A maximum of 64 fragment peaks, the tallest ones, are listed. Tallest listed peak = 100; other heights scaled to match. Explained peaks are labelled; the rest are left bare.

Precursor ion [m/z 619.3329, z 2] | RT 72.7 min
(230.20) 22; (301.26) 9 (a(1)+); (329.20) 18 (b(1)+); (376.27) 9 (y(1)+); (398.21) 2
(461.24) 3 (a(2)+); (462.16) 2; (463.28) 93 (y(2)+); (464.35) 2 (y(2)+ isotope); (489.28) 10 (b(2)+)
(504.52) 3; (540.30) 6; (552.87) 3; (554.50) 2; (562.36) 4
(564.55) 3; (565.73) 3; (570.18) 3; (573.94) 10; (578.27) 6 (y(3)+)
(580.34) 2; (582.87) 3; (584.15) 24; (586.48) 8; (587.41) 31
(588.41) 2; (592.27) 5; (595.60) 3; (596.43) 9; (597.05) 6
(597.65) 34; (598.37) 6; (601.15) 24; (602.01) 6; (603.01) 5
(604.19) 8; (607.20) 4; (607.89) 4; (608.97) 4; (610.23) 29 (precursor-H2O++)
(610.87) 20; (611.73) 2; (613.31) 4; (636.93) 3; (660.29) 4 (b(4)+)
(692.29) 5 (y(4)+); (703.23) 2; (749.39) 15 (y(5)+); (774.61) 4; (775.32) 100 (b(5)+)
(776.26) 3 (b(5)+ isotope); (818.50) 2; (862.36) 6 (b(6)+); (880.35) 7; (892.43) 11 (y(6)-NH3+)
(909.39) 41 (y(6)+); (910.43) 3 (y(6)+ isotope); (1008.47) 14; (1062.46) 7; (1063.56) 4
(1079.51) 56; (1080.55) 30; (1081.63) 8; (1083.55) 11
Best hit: (+229.16)-VC(+57.02)GNDSK(+229.16), probability 99%
Elemental formula: C45[13C]8H90N12[15N]2O17S | Backbone bonds with an ion: 6 of 6 | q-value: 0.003 | Protein: Metalloreductase STEAP4 (Steap4, Q4V8K1) | Position in protein: 155-161 | Neutral mass: 1236.651 Da | Order not fixed by the main ion series: none

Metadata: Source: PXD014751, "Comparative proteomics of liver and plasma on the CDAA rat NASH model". The analysed material came from Rattus norvegicus. Liver homogenised, or plasma depleted of six abundant proteins; SDS denaturation, TCEP/iodoacetamide, acetone precipitation, trypsin/LysC digest, TMT labelling, high-pH reversed-phase fractionation into 8 fractions; nanoLC C18 75 cm, Orbitrap Fusion Lumos SPS-MS3. The sample: strain: Han Wistar (RjHan:WI); time: 12 weeks on diet; diet: CDAA and CSAA animals mixed in one TMT plex. Proteins were subjected to digestion with trypsin. MS2 spectra: CID, acquired on Orbitrap Fusion Lumos. Fragments were measured at unit resolution, so match them within 0.5 m/z.